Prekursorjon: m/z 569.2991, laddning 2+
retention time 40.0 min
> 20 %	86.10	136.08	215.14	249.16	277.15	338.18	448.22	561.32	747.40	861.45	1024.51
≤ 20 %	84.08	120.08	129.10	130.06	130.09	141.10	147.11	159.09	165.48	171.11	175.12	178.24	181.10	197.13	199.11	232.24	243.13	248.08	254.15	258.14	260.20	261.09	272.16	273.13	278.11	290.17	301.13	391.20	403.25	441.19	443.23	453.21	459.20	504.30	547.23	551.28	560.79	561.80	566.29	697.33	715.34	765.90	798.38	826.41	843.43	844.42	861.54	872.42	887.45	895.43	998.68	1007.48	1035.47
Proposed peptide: IYNWGTLE(me)K
Match probability: 0.90
Alternative assignments: none
Mods: methylation on E8; Calculated mass: 1136.5866 Da; Precursor mass error: -2.6 ppm; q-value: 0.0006; Order taken from the database: none
Fragment assignments:
- 249.16: a2
- 861.45: y7
- 136.08: Imm-Y
- 86.10: Imm-L/I
- 1024.51: y8
- 747.40: y6
- 561.32: y5
- 215.14: int TL
- 277.15: b2
- 403.25: y3
- 129.10: y1-H2O
- 147.11: y1
- 844.42: y7-NH3
- 278.11: int YN
- 391.20: b3
- 130.09: y1-NH3
- 504.30: y4
- 290.17: y2
- 272.16: y2-H2O
- 1007.48: y8-NH3
- 159.09: Imm-W
- 273.13: int NW-CO
- 197.13: int TL-H2O
- 459.20: int NWGT
- 301.13: int NW
- 843.43: y7-H2O
- 560.79: parent-NH3^2+
- 84.08: Imm-K-NH3

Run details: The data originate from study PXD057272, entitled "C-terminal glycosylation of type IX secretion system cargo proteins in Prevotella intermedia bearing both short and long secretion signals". organism=Prevotella intermedia ATCC 25611 = DSM 20706. Experimental condition: strain: ATCC 25611; medium: brain-heart infusion and tryptic soy broth with hemin, vitamin K and cysteine; time: 24 h growth. Proteolysis: trypsin. Acquisition details: instrument Orbitrap Fusion Lumos, fragmentation HCD.